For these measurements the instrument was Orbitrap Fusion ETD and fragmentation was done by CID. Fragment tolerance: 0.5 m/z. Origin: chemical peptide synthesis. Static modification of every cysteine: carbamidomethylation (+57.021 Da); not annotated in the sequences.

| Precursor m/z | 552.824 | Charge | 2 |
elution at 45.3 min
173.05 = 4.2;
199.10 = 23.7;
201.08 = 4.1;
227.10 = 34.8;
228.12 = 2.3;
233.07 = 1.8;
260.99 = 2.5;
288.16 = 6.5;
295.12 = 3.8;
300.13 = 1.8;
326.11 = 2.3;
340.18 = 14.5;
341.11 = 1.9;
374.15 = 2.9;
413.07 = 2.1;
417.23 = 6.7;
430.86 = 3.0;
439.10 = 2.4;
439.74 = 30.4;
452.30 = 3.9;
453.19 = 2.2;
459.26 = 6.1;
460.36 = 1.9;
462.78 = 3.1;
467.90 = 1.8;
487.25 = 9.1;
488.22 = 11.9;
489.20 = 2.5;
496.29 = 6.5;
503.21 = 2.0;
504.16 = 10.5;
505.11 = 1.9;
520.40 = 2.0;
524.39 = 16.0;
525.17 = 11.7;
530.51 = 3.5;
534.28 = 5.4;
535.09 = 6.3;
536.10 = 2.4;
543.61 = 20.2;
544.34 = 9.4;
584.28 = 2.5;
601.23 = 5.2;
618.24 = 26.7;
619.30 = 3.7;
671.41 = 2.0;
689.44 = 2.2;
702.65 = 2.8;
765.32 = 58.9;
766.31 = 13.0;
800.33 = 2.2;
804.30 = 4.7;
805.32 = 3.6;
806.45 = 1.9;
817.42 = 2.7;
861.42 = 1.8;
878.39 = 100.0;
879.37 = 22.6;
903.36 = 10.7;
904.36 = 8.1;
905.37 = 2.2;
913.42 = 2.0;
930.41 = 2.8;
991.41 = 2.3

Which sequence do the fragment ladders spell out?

At charge 2+, a precursor m/z of 552.824 gives a neutral mass of 1103.633 Da.

y series, C-terminal end first, starting from the mass of water plus a proton (19.018):
y2 288.16: +269.14 = a gap that fits L/I + R (order open)
y3 417.23: +129.07 = E
y4 504.16: +86.93 = S
y5 618.24: +114.08 = N
y6 765.32: +147.08 = F
y7 878.39: +113.07 = L/I
y8 991.41: +113.02 = L/I
From the last y ion up to MH+: 113.23 = L/I

Stepping through the b ions from the N-terminus, beginning from a proton (1.007):
b2 227.10: +226.09 = a gap that fits E + P, or L/I + L/I (order open)
b3 340.18: +113.08 = L/I
b4 487.25: +147.07 = F
b(n) 817.42: +330.17 = residues left unassigned
b(n) 930.41: +112.99 = L/I
From the last b ion to the whole peptide (MH+ - H2O): 156.22 = R

The spectrum is assigned to LLLFNSELR, calculated mass 1103.634 Da. The ladders do not distinguish L from I.

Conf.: 99%
Marked peaks: 288.16 [y_2] | 417.23 [y_3] | 504.16 [y_4] | 618.24 [y_5] | 765.32 [y_6] | 878.39 [y_7] | 439.74 [y_7++] | 991.41 [y_8] | 496.29 [y_8++] | 227.10 [b_2] | 340.18 [b_3] | 487.25 [b_4] | 817.42 [b_7] | 930.41 [b_8] | 584.28 [b_5-NH3] | 800.33 [b_7-NH3] | 913.42 [b_8-NH3] | 199.10 [a_2] | 459.26 [a_4] | 543.61 [precursor-H2O++] | 505.11 [y_4 13C] | 619.30 [y_5 13C] | 766.31 [y_6 13C] | 879.37 [y_7 13C]